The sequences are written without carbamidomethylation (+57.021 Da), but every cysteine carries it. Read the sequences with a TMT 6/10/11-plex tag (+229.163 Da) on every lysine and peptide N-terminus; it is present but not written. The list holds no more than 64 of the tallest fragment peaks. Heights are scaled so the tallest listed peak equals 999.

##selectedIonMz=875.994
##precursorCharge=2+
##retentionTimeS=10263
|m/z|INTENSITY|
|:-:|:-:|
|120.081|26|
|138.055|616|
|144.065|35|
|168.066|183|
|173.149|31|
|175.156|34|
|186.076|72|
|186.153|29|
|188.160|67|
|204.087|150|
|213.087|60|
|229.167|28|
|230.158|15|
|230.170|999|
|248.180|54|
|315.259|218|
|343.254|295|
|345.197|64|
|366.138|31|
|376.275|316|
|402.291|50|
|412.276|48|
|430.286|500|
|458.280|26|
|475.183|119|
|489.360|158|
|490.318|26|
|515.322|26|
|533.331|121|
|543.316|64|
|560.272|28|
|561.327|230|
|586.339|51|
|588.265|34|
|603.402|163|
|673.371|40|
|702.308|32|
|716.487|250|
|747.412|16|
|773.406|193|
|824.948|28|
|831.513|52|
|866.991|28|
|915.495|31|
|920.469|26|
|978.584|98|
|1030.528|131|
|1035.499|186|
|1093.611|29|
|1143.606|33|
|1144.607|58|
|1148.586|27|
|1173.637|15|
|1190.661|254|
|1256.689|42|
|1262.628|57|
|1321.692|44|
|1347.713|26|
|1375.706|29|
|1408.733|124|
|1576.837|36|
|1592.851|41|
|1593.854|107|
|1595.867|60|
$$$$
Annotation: cleaved tag (230.170) | b2 (430.286) | y1 (376.275) | b1 (343.254) | y8 (1190.661) | y4 (716.487) | b3 (561.327) | a1 (315.259) | b5 (773.406) | b7 (1035.499) | y3 (603.402) | y2 (489.360) | y10 (1408.733) | a3 (533.331) | int PDFD (475.183) | y6 (978.584) | b3-H2O (543.316) | int PD (213.087) | b9 (1262.628) | y5 (831.513) | a2 (402.291) | b2-H2O (412.276) | y9 (1321.692) | int PDFDL (588.265) | int PDFDLN (702.308) | b10 (1375.706) | y7 (1093.611) | parent-H2O^2 (866.991) | b8 (1148.586) | imm(F) (120.081) | a10 (1347.713) | b6 (920.469) | y8-NH3 (1173.637)
Proposed peptide: ISMPDFDLNLK, 99%
Elemental formula: C74[13C]8H133N15[15N]2O22S
Monoisotopic mass: 1749.9741 Da
Share of listed intensity explained: 69%
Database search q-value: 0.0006

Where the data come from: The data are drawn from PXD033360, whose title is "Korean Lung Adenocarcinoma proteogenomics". This sample is of Homo sapiens origin. The sample: material: lung tissue; clinical group: never-smoker lung adenocarcinoma without EGFR or ALK alteration; extract: tryptic peptides, high-pH reversed-phase fraction, global proteome; fraction: 15. The digesting enzyme was trypsin. The spectra come from Q Exactive, and fragmentation was by HCD.